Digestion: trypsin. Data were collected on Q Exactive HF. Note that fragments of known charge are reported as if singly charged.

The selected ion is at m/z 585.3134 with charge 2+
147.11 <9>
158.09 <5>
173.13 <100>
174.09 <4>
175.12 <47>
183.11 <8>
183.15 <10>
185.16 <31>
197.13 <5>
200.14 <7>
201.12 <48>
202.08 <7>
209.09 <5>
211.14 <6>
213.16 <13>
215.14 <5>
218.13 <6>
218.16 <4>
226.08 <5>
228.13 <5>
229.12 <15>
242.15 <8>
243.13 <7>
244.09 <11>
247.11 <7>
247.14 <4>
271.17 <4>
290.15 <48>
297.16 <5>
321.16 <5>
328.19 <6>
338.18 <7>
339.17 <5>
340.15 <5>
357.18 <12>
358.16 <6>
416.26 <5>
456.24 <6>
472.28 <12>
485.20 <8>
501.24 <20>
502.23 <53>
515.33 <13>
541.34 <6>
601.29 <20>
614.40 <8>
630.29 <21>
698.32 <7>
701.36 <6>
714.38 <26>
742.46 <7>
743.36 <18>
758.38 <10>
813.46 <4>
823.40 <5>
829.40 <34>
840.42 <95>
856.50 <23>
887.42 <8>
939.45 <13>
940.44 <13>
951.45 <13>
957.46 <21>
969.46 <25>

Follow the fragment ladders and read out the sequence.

The neutral mass calculated from the precursor m/z 585.3134 and charge 2+ is 1168.612 Da.

y series, C-terminal end first, starting from the mass of water plus a proton (19.018):
y1 175.12: +156.10 = R
y2 290.15: +115.03 = D
y4 502.23: +212.08 = maybe D + P; order not shown
y5 601.29: +99.06 = V
y6 714.38: +113.09 = L/I
y7 829.40: +115.02 = D
y8 957.46: +128.06 = Q
From the end of the y ladder to the whole peptide (MH+): 212.16 = maybe L/I + V; order not shown

b ladder from the N-terminus, baseline proton = 1.007:
b2 213.16: +212.15 = maybe L/I + V; order not shown
b4 456.24: +243.08 = maybe D + Q, or E + N; order not shown

Reading, N- to C-terminus: {212.15}QDLV{212.08}DR (unresolved stretches are given as masses). L is written for L/I.

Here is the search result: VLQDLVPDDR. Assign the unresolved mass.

212.15: VL, 212.152 by calculation
212.08: PD, 212.080 by calculation
Whole peptide: calculated 1168.609 Da, measured 1168.612.

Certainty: firm, 99%
Peaks accounted for: 175.12 (y1 +R); 290.15 (y2 +D); 502.23 (y4 +PD); 601.29 (y5 +V); 714.38 (y6 +L); 829.40 (y7 +D); 957.46 (y8 +Q); 213.16 (b2 +VL); 456.24 (b4 +QD); 158.09 (y1-NH3); 485.20 (y4-NH3); 939.45 (y8-H2O); 940.44 (y8-NH3); 185.16 (a2); 328.19 (DLV internal); 357.18 (LQD internal)